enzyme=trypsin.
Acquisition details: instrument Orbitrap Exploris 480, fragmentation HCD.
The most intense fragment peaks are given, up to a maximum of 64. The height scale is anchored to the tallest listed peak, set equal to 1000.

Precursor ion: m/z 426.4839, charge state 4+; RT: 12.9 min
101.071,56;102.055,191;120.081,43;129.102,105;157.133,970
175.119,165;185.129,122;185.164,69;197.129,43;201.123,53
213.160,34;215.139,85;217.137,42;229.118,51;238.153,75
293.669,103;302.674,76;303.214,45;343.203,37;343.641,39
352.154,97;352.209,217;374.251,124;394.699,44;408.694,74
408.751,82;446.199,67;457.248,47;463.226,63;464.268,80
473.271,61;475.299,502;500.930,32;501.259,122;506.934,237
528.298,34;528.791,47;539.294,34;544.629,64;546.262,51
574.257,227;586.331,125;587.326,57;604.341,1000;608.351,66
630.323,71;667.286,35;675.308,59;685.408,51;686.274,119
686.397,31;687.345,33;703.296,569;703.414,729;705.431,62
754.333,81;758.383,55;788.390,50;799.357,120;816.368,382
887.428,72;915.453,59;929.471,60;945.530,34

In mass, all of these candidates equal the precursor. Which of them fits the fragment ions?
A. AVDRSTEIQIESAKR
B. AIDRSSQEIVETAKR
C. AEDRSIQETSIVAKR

B, i.e. AIDRSSQEIVETAKR.

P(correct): 99%
Peak identities: 101.071: imm(Q), 102.055: imm(E), 157.133: a2, 175.119: y1, 185.129: b2, 185.164: int. IV-CO, 201.123: int. ID-CO, 213.160: int. IV, 229.118: int. ID, 238.153: y4++, 293.669: y5-H2O++, 302.674: y5++, 303.214: y2, 343.203: y6-H2O++, 352.209: y6++, 374.251: y3, 408.751: y7++, 446.199: int. DRSS, 464.268: y8-H2O++, 473.271: y8++, 475.299: y4, 506.934: y13+++, 528.298: y9-H2O++, 528.791: y9-NH3++, 544.629: y14+++, 586.331: y5-H2O, 604.341: y5, 630.323: b6, 703.414: y6, 758.383: b7, 887.428: b8, 945.530: y8